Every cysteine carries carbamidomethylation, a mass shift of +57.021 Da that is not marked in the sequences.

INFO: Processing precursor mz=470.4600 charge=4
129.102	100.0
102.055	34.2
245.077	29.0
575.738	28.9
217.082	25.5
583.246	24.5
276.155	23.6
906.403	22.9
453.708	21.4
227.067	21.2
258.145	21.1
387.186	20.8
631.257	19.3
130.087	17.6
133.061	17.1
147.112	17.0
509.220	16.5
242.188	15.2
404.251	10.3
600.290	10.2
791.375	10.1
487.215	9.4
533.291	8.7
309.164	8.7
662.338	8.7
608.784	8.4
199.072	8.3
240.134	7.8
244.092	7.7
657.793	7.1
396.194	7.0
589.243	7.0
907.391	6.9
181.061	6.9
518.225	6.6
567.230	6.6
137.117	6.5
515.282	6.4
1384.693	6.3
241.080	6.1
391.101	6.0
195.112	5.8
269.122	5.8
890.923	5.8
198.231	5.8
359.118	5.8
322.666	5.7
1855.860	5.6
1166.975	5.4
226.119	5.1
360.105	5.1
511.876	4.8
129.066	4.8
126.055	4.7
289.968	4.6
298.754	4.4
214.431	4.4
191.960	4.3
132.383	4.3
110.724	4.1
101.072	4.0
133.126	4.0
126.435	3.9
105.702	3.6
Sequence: LKDQDQDEDEEEKEK at M+1
Match confidence: 0.85
Not ruled out: LKDQDQ[Deamidated]DEDEEEKEK (confidence 0.05)
A deamidated peptide is hard to tell from a heavier isotope of the unmodified one.
Modified residues: none
Molecular formula: C75H120N20O36
Theoretical neutral mass: 1876.8174 Da
Intensity explained: 61%
Bonds covered: 11 of 14
Source protein: General transcription factor IIF subunit 1 (GTF2F1, P35269)
Position in protein: 182-196
Organism: Homo sapiens
Order taken from the database: L1-K2, D3-D5
Identified fragments (best match):
101.072 → immonium Q
102.055 → immonium E
129.102 → y1-H2O
130.087 → y1-NH3
147.112 → y1
242.188 → b2
258.145 → y2-H2O
276.155 → y2
322.666 → y5-H2O 2+
359.118 → internal-DQD
360.105 → internal-DED
387.186 → y6-H2O 2+
396.194 → y6 2+
404.251 → y3
453.708 → y7 2+
487.215 → internal-KDQD
509.220 → y8-H2O 2+
515.282 → y4-H2O
518.225 → y8 2+
533.291 → y4
567.230 → y9-NH3 2+
575.738 → y9 2+
600.290 → b5
631.257 → y10-NH3 2+
662.338 → y5
791.375 → y6
906.403 → y7

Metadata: The sample was obtained from Homo sapiens. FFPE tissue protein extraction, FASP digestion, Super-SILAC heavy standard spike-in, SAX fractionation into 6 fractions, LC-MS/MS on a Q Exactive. enzyme=trypsin. Note that fragmentation was by HCD.